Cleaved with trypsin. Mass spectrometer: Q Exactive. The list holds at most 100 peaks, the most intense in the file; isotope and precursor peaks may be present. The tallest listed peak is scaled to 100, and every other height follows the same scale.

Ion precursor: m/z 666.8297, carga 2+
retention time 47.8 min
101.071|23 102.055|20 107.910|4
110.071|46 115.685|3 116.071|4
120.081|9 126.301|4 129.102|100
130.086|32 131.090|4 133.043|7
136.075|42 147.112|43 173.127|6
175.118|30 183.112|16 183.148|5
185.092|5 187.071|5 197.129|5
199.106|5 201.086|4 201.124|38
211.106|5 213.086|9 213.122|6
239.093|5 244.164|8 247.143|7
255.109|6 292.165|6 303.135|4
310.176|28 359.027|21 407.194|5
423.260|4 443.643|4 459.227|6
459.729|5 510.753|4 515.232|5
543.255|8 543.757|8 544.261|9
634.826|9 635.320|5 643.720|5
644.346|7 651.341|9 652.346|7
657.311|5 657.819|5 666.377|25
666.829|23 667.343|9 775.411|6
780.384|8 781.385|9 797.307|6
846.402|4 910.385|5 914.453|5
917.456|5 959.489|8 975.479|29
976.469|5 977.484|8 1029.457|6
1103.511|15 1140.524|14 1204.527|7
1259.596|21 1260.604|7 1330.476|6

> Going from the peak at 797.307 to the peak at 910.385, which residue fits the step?
The spacing comes out at 113.078. That corresponds to leucine or isoleucine (L/I), residue mass 113.084.

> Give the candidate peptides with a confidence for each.
KYDNEM[Oxidation]LLYK - very high, 99%

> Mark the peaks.
| m/z | ion |
|---|---|
| 102.055 | E immonium |
| 129.102 | y1-18 |
| 130.086 | y1-17 |
| 131.090 | y1-17+i |
| 136.075 | Y immonium |
| 147.112 | y1 |
| 292.165 | b2 |
| 310.176 | y2 |
| 407.194 | b3 |
| 423.260 | y3 |
| 634.826 | precursor-64^2 |
| 666.829 | precursor^2 |
| 797.307 | b6 |
| 846.402 | b7-64 |
| 910.385 | b7 |